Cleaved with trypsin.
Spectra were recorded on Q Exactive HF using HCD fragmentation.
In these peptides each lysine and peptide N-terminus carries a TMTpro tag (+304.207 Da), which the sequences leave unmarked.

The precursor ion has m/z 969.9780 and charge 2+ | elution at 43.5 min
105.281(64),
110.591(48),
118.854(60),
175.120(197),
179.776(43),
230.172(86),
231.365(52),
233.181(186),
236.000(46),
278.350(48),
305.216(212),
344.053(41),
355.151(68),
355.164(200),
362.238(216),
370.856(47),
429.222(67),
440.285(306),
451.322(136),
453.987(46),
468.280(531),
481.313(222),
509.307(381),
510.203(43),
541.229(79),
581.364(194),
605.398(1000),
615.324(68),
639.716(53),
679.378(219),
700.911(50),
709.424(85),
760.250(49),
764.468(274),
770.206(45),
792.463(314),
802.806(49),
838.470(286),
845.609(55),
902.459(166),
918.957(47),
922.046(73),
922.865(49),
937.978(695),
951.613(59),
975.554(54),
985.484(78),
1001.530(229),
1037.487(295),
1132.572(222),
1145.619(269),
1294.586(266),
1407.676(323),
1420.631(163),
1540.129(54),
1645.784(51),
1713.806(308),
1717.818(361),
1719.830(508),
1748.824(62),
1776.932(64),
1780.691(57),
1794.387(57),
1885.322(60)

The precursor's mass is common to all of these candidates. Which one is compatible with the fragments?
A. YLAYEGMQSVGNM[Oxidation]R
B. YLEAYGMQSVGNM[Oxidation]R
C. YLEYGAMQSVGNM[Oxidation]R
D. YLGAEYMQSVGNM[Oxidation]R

Candidate D.

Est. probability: 90%
Not ruled out: YLGAEYM[Oxidation]QSVGNMR [5%]
Interpreted peaks under the best match: 175.120 = y1+, 305.216 = cleaved tag, 429.222 = y4-CH4SO+, 440.285 = a1+, 468.280 = b1+, 581.364 = b2+, 615.324 = y6-CH4SO+, 709.424 = b4+, 838.470 = b5+, 937.978 = precursor-CH4SO++, 1001.530 = b6+, 1037.487 = y9-CH4SO+, 1132.572 = b7+, 1294.586 = y12-CH4SO+, 1407.676 = y13-CH4SO+